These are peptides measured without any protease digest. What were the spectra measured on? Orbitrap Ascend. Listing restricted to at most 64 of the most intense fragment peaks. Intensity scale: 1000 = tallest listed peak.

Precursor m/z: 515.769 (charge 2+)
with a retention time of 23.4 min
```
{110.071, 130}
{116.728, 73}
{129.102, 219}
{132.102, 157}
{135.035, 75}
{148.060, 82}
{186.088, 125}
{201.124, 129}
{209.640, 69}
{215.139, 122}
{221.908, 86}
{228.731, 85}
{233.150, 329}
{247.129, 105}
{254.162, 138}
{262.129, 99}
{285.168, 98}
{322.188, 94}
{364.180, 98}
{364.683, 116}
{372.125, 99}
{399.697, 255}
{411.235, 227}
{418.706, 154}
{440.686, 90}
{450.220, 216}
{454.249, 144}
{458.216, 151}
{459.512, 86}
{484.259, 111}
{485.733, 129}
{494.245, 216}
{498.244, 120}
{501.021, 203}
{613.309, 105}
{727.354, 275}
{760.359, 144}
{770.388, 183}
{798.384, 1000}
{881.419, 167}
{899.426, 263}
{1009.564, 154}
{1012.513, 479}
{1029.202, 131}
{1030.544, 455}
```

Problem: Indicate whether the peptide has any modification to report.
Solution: Negative.

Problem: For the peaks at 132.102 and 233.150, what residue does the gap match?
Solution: The gap comes to 101.048. The residue that fits is threonine (T), residue mass 101.048.

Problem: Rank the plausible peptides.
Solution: RQAQENATL (firm)

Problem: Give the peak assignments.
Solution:
798.384	b7
233.150	y2
727.354	b6
899.426	b8
399.697	b7++
450.220	b8++
770.388	a7
881.419	b8-H2O
132.102	y1
186.088	int NA
215.139	y2-H2O
484.259	b4
613.309	b5
285.168	b2
364.180	b6++

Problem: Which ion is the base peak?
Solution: The peak at m/z 798.384 is assigned to b7, which represents the first 7 residues (RQAQENA), charge 1+.